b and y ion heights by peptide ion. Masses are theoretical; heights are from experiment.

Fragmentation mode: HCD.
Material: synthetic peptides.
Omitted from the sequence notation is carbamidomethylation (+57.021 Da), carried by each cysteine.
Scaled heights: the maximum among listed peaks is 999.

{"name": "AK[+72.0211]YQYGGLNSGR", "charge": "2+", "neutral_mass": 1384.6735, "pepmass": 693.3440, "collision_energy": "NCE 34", "ions": [[175.119, 119, "y(1)"], [232.140, 17, "y(2)"], [272.160, 673, "b(2)"], [319.172, 54, "y(3)"], [392.187, 26, "b(6)^2"], [433.215, 52, "y(4)"], [435.224, 144, "b(3)"], [546.299, 30, "y(5)"], [563.282, 19, "b(4)"], [603.321, 80, "y(6)"], [660.342, 569, "y(7)"], [823.406, 647, "y(8)"], [951.464, 450, "y(9)"], [1114.528, 999, "y(10)"]]}

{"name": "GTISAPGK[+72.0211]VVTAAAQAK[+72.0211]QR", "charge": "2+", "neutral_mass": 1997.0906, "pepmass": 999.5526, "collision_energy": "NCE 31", "ions": [[159.076, 157, "b(2)"], [175.119, 596, "y(1)"], [272.160, 78, "b(3)"], [303.178, 57, "y(2)"], [430.230, 55, "b(5)"], [503.294, 27, "y(3)"], [527.282, 31, "b(6)"], [574.331, 114, "y(4)"], [702.389, 330, "y(5)"], [748.409, 10, "b(16)^2"], [773.426, 394, "y(6)"], [784.420, 24, "b(8)"], [784.941, 397, "y(14)^2"], [820.460, 12, "y(15)^2"], [844.464, 260, "y(7)"], [915.501, 170, "y(8)"], [982.557, 126, "b(10)"], [1016.548, 593, "y(9)"], [1115.617, 999, "y(10)"], [1214.685, 400, "y(11)"], [1414.801, 41, "y(12)"], [1471.823, 44, "y(13)"], [1568.875, 584, "y(14)"]]}

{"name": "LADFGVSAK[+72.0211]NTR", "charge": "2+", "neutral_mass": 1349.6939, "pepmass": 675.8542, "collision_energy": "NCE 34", "ions": [[175.119, 736, "y(1)"], [185.128, 327, "b(2)"], [276.167, 62, "y(2)"], [300.155, 594, "b(3)"], [390.210, 70, "y(3)"], [504.245, 68, "b(5)"], [590.326, 118, "y(4)"], [619.312, 50, "y(11)^2"], [661.363, 227, "y(5)"], [690.346, 85, "b(7)"], [748.395, 999, "y(6)"], [847.463, 186, "y(7)"], [904.485, 704, "y(8)"], [1051.553, 109, "y(9)"], [1166.580, 144, "y(10)"]]}

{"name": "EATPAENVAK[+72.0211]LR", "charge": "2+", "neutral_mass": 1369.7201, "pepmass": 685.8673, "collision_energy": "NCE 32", "ions": [[175.119, 381, "y(1)"], [201.087, 535, "b(2)"], [288.203, 117, "y(2)"], [302.135, 197, "b(3)"], [470.225, 64, "b(5)"], [488.319, 205, "y(3)"], [535.304, 999, "y(9)^2"], [542.269, 22, "b(10)^2"], [559.356, 589, "y(4)"], [585.828, 171, "y(10)^2"], [599.267, 3, "b(6)"], [658.425, 210, "y(5)"], [713.310, 13, "b(7)"], [772.468, 368, "y(6)"], [901.510, 426, "y(7)"], [972.547, 332, "y(8)"], [1069.600, 890, "y(9)"], [1170.648, 99, "y(10)"], [1241.685, 3, "y(11)"]]}

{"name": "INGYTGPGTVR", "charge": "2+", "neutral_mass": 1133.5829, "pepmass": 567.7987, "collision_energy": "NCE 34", "ions": [[175.119, 292, "y(1)"], [228.134, 227, "b(2)"], [265.158, 45, "y(5)^2"], [274.187, 42, "y(2)"], [285.156, 207, "b(3)"], [293.669, 9, "y(6)^2"], [344.193, 14, "y(7)^2"], [375.235, 20, "y(3)"], [432.257, 28, "y(4)"], [529.309, 292, "y(5)"], [586.331, 609, "y(6)"], [687.378, 999, "y(7)"], [850.442, 204, "y(8)"], [907.463, 865, "y(9)"], [1021.506, 377, "y(10)"]]}

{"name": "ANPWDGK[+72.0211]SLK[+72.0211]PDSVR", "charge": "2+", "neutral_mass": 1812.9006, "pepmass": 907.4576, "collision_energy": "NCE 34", "ions": [[175.119, 235, "y(1)"], [186.087, 134, "b(2)"], [274.187, 42, "y(2)"], [283.140, 60, "b(3)"], [361.219, 372, "y(3)"], [469.219, 18, "b(4)"], [476.246, 48, "y(4)"], [573.299, 999, "y(5)"], [641.268, 22, "b(6)"], [773.415, 312, "y(6)"], [814.918, 342, "y(13)^2"], [841.384, 24, "b(7)"], [886.499, 198, "y(7)"], [928.416, 27, "b(8)"], [973.531, 627, "y(8)"], [1173.647, 117, "y(9)"], [1230.669, 571, "y(10)"], [1241.616, 34, "b(10)"], [1345.696, 685, "y(11)"], [1531.775, 154, "y(12)"], [1628.828, 87, "y(13)"]]}

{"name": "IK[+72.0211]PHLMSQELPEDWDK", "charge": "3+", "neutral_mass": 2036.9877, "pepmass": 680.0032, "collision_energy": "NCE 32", "ions": [[147.113, 31, "y(1)"], [262.140, 43, "y(2)"], [274.663, 10, "b(4)^2"], [314.207, 999, "b(2)"], [331.205, 51, "b(5)^2"], [395.174, 196, "y(6)^2"], [396.725, 10, "b(6)^2"], [411.260, 2, "b(3)"], [440.241, 31, "b(7)^2"], [448.219, 82, "y(3)"], [451.716, 8, "y(7)^2"], [504.271, 7, "b(8)^2"], [548.319, 48, "b(4)"], [563.246, 84, "y(4)"], [568.792, 23, "b(9)^2"], [625.334, 6, "b(10)^2"], [661.403, 46, "b(5)"], [692.289, 38, "y(5)"], [789.341, 488, "y(6)"], [792.444, 44, "b(6)"], [814.375, 4, "y(13)^2"], [862.901, 47, "y(14)^2"], [879.476, 21, "b(7)"], [902.425, 63, "y(7)"], [1007.534, 24, "b(8)"], [1031.468, 21, "y(8)"], [1136.577, 88, "b(9)"], [1159.527, 9, "y(9)"], [1246.559, 7, "y(10)"], [1249.661, 9, "b(10)"], [1377.599, 7, "y(11)"], [1490.683, 8, "y(12)"]]}

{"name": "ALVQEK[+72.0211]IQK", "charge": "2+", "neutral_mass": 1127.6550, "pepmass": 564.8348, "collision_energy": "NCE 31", "ions": [[147.113, 276, "y(1)"], [185.128, 999, "b(2)"], [275.171, 177, "y(2)"], [284.197, 105, "b(3)"], [388.255, 170, "y(3)"], [412.255, 35, "b(4)"], [423.240, 96, "y(6)^2"], [427.753, 4, "b(7)^2"], [472.774, 129, "y(7)^2"], [541.298, 31, "b(5)"], [588.372, 159, "y(4)"], [717.414, 466, "y(5)"], [741.414, 26, "b(6)"], [845.473, 660, "y(6)"], [854.498, 18, "b(7)"], [944.541, 533, "y(7)"], [982.557, 2, "b(8)"], [1057.625, 24, "y(8)"]]}

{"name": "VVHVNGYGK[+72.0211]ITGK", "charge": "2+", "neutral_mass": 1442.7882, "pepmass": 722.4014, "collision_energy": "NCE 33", "ions": [[147.113, 129, "y(1)"], [199.144, 31, "b(2)"], [204.134, 195, "y(2)"], [305.182, 381, "y(3)"], [336.203, 999, "b(3)"], [418.266, 170, "y(4)"], [435.271, 167, "b(4)"], [513.772, 23, "b(9)^2"], [549.314, 67, "b(5)"], [606.336, 31, "b(6)"], [618.382, 30, "y(5)"], [623.333, 837, "y(11)^2"], [672.867, 63, "y(12)^2"], [675.404, 150, "y(6)"], [769.399, 42, "b(7)"], [826.421, 31, "b(8)"], [838.467, 85, "y(7)"], [895.488, 273, "y(8)"], [1009.531, 818, "y(9)"], [1026.537, 187, "b(9)"], [1108.600, 531, "y(10)"], [1139.621, 85, "b(10)"], [1245.659, 123, "y(11)"]]}

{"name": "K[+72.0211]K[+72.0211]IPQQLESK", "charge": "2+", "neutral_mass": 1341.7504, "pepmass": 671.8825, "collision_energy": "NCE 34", "ions": [[147.113, 57, "y(1)"], [234.145, 110, "y(2)"], [363.187, 41, "y(3)"], [370.221, 8, "b(5)^2"], [401.239, 582, "b(2)"], [415.224, 25, "y(7)^2"], [434.250, 7, "b(6)^2"], [476.271, 66, "y(4)"], [514.324, 309, "b(3)"], [604.330, 63, "y(5)"], [732.389, 34, "y(6)"], [739.435, 14, "b(5)"], [829.441, 999, "y(7)"], [867.493, 26, "b(6)"], [942.525, 367, "y(8)"], [1142.642, 55, "y(9)"]]}

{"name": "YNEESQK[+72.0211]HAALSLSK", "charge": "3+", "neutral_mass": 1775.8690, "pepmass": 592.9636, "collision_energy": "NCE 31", "ions": [[147.113, 526, "y(1)"], [234.145, 999, "y(2)"], [278.114, 774, "b(2)"], [347.229, 212, "y(3)"], [407.156, 167, "b(3)"], [413.743, 86, "y(8)^2"], [434.261, 337, "y(4)"], [513.801, 161, "y(9)^2"], [544.736, 51, "b(8)^2"], [547.345, 208, "y(5)"], [577.830, 4, "y(10)^2"], [615.773, 9, "b(10)^2"], [618.382, 264, "y(6)"], [621.346, 791, "y(11)^2"], [623.231, 4, "b(5)"], [685.867, 274, "y(12)^2"], [689.419, 385, "y(7)"], [750.389, 535, "y(13)^2"], [751.289, 17, "b(6)"], [772.373, 54, "b(13)^2"], [807.410, 583, "y(14)^2"], [815.889, 48, "b(14)^2"], [826.478, 443, "y(8)"], [1026.594, 123, "y(9)"], [1154.653, 18, "y(10)"], [1159.501, 16, "b(9)"], [1230.539, 8, "b(10)"], [1370.727, 8, "y(12)"]]}

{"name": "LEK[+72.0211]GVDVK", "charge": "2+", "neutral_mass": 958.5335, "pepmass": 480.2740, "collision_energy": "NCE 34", "ions": [[147.113, 999, "y(1)"], [243.134, 226, "b(2)"], [246.181, 907, "y(2)"], [359.211, 32, "y(6)^2"], [361.208, 301, "y(3)"], [407.221, 30, "b(7)^2"], [443.250, 325, "b(3)"], [460.277, 91, "y(4)"], [517.298, 481, "y(5)"], [599.340, 25, "b(5)"], [717.414, 808, "y(6)"], [813.435, 233, "b(7)"], [846.457, 448, "y(7)"]]}

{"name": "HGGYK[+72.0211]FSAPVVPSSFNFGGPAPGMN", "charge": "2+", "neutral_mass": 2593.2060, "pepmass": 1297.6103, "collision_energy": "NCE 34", "ions": [[133.061, 62, "y(1)"], [195.088, 18, "b(2)"], [252.109, 41, "b(3)"], [264.101, 118, "y(2)"], [321.123, 55, "y(3)"], [415.172, 44, "b(4)"], [418.175, 999, "y(4)"], [489.213, 28, "y(5)"], [586.265, 75, "y(6)"], [615.289, 144, "b(5)"], [643.287, 50, "y(7)"], [700.308, 36, "y(8)"], [762.357, 155, "b(6)"], [849.389, 89, "b(7)"], [874.426, 24, "b(16)^2"], [920.426, 373, "b(8)"], [1017.479, 34, "b(9)"], [1116.547, 205, "b(10)"], [1215.616, 343, "b(11)"], [1379.605, 73, "y(14)"]]}

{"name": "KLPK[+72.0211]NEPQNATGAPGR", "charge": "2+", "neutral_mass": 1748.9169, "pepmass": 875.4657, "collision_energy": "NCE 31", "ions": [[175.119, 407, "y(1)"], [232.140, 159, "y(2)"], [242.186, 133, "b(2)"], [329.193, 922, "y(3)"], [457.252, 272, "y(5)"], [539.355, 101, "b(4)"], [558.299, 206, "y(6)"], [629.337, 237, "y(7)"], [743.379, 35, "y(8)"], [754.876, 481, "y(14)^2"], [968.491, 999, "y(10)"], [1007.552, 77, "b(8)"], [1097.533, 115, "y(11)"], [1192.632, 138, "b(10)"], [1211.576, 141, "y(12)"], [1411.692, 197, "y(13)"], [1508.745, 79, "y(14)"]]}